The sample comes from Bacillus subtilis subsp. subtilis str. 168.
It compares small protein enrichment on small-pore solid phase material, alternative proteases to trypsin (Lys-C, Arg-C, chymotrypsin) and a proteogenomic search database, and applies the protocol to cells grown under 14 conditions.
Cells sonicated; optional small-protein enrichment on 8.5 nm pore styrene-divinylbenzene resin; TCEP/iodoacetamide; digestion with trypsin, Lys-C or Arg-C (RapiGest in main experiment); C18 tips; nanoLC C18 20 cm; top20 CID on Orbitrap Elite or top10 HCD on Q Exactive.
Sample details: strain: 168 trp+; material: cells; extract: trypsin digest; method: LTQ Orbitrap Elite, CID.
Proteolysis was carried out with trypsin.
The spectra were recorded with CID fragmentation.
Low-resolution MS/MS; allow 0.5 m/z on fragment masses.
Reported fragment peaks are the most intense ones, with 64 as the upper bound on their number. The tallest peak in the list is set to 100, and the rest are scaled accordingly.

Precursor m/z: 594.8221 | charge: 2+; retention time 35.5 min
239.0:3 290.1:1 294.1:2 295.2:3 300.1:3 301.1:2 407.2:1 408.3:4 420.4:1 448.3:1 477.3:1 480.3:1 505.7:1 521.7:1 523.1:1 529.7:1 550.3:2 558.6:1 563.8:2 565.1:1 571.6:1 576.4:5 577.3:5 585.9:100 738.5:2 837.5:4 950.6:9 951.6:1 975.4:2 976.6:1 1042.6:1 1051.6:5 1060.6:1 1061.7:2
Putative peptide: HTIVNTASFAK
Certainty: 99%
Elemental formula: C53H85N15O16 | Monoisotopic mass: 1187.6299 Da | Error: -0.2 ppm | Bonds covered: 4 of 10 | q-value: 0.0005 | Source protein: Surfactin synthase subunit 2 (srfAB, Q04747) | Residues: 1740-1750 | Observed mass: 1187.630 Da | Cleavage: one end was not made by the enzyme
Explained peaks:
239.0 3 b(2)
290.1 1 unknown
294.1 2 unknown
295.2 3 unknown
300.1 3 unknown
301.1 2 unknown
407.2 1 unknown
408.3 4 unknown
420.4 1 unknown
448.3 1 unknown
477.3 1 unknown
480.3 1 unknown
505.7 1 unknown
521.7 1 unknown
523.1 1 unknown
529.7 1 unknown
550.3 2 unknown
558.6 1 unknown
563.8 2 unknown
565.1 1 unknown
571.6 1 unknown
576.4 5 unknown
577.3 5 unknown
585.9 100 p-H2O 2+
738.5 2 unknown
837.5 4 y(8)
950.6 9 y(9)
951.6 1 y(9) isotope
975.4 2 unknown
976.6 1 unknown
1042.6 1 b(10)
1051.6 5 y(10)
1060.6 1 unknown
1061.7 2 unknown